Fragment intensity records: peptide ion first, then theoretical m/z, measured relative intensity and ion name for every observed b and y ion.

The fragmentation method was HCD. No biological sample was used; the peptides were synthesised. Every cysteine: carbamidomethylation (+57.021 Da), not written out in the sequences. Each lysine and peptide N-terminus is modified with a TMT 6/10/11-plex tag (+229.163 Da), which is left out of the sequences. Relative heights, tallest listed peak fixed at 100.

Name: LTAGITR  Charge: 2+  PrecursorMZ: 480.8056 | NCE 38
175.1190 100 y1
276.1666 8 y2
343.2543 32 b1
389.2507 2 y3
444.3019 17 b2
446.2722 7 y4
515.3391 16 b3
517.3093 13 y5
572.3605 96 b4
618.3569 33 y6
685.4446 36 b5
786.4922 13 b6

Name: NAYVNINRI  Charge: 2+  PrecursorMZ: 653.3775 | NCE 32
132.1019 2 y1
288.2030 12 y2
344.2131 84 b1
402.2459 13 y3
415.2502 66 b2
515.3300 9 y4
578.3136 87 b3
587.8301 100 b8^2+
629.3729 24 y5
677.3820 76 b4
728.4413 26 y6
791.4249 87 b5
891.5047 30 y7
904.5090 35 b6
962.5418 36 y8
1018.5519 19 b7

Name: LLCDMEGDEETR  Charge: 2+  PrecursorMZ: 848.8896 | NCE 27
175.1190 32 y1
276.1666 100 y2
343.2543 64 b1
405.2092 18 y3
456.3383 39 b2
534.2518 94 y4
616.3690 12 b3
706.3002 37 y6
731.3959 87 b4
835.3428 10 y7
862.4364 16 b5
966.3833 66 y8
991.4790 33 b6
1048.5005 5 b7
1081.4103 8 y9
1163.5275 55 b8
1241.4409 23 y10
1292.5699 13 b9
1354.5249 26 y11
1421.6125 32 b10
1522.6603 6 b11

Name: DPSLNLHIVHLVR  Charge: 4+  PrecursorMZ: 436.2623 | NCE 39
175.1190 29 y1
262.6688 11 y4^2+
274.1874 17 y2
291.8521 3 y7^3+
312.2030 2 y5^2+
345.1971 100 b1
368.7451 3 y6^2+
387.2714 28 y3
437.2745 22 y7^2+
442.2499 25 b2
490.2873 2 b11^3+
493.8165 3 y8^2+
503.7796 6 b7^2+
524.3303 34 y4
529.2819 77 b3
550.8380 2 y9^2+
560.3217 2 b8^2+
623.3987 64 y5
642.3660 15 b4
736.4828 51 y6
756.4089 17 b5
869.4930 11 b6
873.5417 13 y7

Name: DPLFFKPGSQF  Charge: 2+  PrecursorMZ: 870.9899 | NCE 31
345.1971 100 b1
381.1768 1 y3
442.2499 4 b2
535.2511 30 y5
555.3340 12 b3
603.8680 52 b6^2+
652.3943 5 b7^2+
680.9051 8 b8^2+
698.8950 9 y10^2+
702.4024 15 b4
724.4211 14 b9^2+
788.4504 33 b10^2+
849.4708 14 b5
892.5090 16 y6
1039.5774 12 y7
1186.6458 10 y8
1206.7288 13 b6
1299.7299 2 y9
1396.7826 39 y10